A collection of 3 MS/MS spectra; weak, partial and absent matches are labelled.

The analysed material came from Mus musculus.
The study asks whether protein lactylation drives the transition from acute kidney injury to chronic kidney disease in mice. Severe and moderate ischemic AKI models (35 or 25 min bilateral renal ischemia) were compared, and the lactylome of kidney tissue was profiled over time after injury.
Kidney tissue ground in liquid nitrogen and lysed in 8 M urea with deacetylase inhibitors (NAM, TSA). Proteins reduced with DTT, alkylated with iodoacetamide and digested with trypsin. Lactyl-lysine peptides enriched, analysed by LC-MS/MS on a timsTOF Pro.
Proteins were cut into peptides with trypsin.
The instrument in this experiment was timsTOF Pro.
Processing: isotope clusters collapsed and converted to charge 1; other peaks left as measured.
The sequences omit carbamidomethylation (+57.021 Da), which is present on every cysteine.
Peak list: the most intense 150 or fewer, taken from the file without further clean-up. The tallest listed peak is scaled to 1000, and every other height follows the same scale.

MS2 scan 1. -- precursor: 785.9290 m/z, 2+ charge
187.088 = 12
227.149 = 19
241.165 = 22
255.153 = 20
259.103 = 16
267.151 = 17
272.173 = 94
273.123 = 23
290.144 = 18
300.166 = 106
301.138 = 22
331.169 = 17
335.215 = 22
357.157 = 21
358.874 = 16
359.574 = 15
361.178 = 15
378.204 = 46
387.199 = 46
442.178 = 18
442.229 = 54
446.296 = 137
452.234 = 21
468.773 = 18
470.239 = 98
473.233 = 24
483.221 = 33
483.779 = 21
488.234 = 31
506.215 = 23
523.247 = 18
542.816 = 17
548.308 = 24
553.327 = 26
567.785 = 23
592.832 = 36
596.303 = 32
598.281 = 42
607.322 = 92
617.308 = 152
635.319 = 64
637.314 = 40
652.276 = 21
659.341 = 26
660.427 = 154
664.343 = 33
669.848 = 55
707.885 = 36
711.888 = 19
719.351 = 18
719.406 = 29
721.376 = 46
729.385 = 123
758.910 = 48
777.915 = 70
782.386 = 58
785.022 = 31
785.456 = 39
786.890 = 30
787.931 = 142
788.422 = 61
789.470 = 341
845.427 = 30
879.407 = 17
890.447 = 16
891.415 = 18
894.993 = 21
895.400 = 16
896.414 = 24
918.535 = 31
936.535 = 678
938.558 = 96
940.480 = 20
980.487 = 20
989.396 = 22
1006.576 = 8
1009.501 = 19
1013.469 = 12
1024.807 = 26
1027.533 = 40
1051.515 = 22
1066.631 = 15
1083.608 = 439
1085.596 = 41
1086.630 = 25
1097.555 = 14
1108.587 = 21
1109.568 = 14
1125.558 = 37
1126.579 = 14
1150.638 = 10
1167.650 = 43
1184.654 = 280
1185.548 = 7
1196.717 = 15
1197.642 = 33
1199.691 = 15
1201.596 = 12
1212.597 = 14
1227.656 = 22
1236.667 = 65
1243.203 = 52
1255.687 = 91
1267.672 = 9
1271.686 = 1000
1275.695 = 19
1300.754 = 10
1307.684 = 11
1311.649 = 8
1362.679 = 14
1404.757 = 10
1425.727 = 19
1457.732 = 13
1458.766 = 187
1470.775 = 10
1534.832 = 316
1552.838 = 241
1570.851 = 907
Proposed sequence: LWSTFFEK(hib)SLVK
Assignment confidence: fairly high, 90%
Runners-up: nothing close
Theoretical neutral mass: 1569.8443 Da | Precursor mass error: -0.5 ppm | Protein's organism: Mus musculus | Order not fixed by the main ion series: L10-K12
Annotation: a2 = 272.173 | b3 = 387.199 | y4 = 446.296 | y7(2+) = 468.773 | b4-H2O = 470.239 | int STFF = 483.221 | y9(2+) = 592.832 | b9-NH3(2+) = 598.281 | a5 = 607.322 | b5-H2O = 617.308 | b5 = 635.319 | y5 = 660.427 | y11(2+) = 729.385 | b6 = 782.386 | y6 = 789.470 | y7-H2O = 918.535 | y7 = 936.535 | y8 = 1083.608 | b8 = 1125.558 | y9 = 1184.654 | b9 = 1212.597 | y10 = 1271.686 | precursor = 1570.851

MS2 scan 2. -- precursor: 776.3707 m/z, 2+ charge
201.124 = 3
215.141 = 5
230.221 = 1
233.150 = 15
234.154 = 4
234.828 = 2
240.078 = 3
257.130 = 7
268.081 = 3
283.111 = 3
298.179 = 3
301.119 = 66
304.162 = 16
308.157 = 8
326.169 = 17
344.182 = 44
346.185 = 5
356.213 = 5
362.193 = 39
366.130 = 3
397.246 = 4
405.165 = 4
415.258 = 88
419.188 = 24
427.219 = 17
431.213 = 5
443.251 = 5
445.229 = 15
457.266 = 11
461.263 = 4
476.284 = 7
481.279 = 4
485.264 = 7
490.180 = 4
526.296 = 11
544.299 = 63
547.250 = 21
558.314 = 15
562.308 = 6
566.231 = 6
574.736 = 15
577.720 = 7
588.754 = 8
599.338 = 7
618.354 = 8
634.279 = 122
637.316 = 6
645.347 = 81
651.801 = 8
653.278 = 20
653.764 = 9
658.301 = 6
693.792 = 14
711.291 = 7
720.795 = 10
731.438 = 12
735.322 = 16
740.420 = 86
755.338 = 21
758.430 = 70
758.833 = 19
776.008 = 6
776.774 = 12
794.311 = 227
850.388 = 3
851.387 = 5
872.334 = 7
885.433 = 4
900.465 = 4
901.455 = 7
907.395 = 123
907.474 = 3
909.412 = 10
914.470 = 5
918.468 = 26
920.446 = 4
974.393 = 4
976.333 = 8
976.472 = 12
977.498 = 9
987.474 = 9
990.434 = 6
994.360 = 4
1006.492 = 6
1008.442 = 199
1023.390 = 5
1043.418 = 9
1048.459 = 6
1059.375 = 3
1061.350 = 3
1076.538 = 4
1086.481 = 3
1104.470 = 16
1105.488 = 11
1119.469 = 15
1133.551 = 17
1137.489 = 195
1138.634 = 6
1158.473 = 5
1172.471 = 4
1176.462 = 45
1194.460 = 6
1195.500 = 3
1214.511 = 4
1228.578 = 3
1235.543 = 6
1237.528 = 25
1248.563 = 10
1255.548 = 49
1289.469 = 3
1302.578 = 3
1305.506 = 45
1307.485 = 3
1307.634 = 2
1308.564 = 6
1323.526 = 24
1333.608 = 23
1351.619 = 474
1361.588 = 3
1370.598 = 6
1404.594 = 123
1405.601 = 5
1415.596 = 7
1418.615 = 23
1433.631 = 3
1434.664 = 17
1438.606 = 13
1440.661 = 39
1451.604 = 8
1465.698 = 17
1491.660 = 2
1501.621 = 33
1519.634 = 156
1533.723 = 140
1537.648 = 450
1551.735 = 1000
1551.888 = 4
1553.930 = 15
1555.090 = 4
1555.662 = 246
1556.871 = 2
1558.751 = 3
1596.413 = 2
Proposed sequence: SIK(hib)ETICSQDER
Assignment confidence: fairly high, 90%
Runners-up: nothing close
Theoretical neutral mass: 1550.7246 Da | Precursor mass error: +1.4 ppm | Protein's organism: Mus musculus | Order not fixed by the main ion series: S1-I2, E11-R12
Annotation: b2 = 201.124 | y2 = 304.162 | int ETI-H2O = 326.169 | int ETI = 344.182 | b3-H2O = 397.246 | b3 = 415.258 | y3 = 419.188 | int K(hib)ET-H2O = 427.219 | int K(hib)ET = 445.229 | int IK(hib)E = 457.266 | b4 = 544.299 | y4 = 547.250 | int IK(hib)ET = 558.314 | y5 = 634.279 | b5 = 645.347 | b6-H2O = 740.420 | b6 = 758.430 | y6 = 794.311 | y7 = 907.395 | b7 = 918.468 | b8-H2O = 987.474 | y8-H2O = 990.434 | y8 = 1008.442 | y9-H2O = 1119.469 | b9 = 1133.551 | y9 = 1137.489 | y10-H2O = 1333.608 | y10 = 1351.619 | precursor = 1551.735

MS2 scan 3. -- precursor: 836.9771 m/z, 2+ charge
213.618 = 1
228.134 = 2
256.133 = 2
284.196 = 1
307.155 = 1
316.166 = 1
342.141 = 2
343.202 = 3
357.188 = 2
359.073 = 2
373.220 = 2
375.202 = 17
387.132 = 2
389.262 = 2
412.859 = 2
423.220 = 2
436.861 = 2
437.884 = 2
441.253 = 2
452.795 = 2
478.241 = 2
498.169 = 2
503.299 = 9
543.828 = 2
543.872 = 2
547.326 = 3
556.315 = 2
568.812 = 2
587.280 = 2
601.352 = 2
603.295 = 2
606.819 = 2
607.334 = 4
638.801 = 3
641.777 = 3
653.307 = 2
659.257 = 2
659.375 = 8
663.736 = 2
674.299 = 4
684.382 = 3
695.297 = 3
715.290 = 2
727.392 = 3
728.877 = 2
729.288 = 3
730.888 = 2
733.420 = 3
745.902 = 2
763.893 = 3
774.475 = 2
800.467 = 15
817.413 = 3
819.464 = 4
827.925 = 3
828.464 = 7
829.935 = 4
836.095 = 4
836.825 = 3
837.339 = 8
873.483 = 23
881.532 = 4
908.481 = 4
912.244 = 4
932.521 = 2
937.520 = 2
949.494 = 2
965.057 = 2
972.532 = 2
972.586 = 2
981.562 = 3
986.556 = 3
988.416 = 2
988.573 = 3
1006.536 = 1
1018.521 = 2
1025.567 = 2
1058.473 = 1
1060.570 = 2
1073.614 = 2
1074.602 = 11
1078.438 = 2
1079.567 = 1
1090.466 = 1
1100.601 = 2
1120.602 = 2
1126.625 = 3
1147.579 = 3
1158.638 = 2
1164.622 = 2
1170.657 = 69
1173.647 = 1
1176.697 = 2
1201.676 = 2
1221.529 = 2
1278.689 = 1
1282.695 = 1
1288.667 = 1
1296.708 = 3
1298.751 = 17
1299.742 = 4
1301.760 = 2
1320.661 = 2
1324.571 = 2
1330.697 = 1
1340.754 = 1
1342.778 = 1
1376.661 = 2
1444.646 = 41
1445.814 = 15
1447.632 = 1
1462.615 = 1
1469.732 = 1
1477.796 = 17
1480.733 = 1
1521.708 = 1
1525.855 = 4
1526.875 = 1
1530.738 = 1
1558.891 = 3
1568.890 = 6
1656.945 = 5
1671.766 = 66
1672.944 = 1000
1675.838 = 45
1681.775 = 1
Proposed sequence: NLFKPSLPTQK(hib)WK
Assignment confidence: very low, 30%
Runners-up: nothing close
Annotation: b2 = 228.134 | y2-NH3 = 316.166 | b3-H2O = 357.188 | b3 = 375.202 | b4 = 503.299 | y3 = 547.326 | b7 = 800.467 | precursor-NH3(2+) = 828.464 | y6 = 873.483 | b10 = 1126.625 | y9 = 1170.657 | y10 = 1298.751 | b11 = 1340.754 | y11 = 1445.814 | y12 = 1558.891 | precursor = 1672.944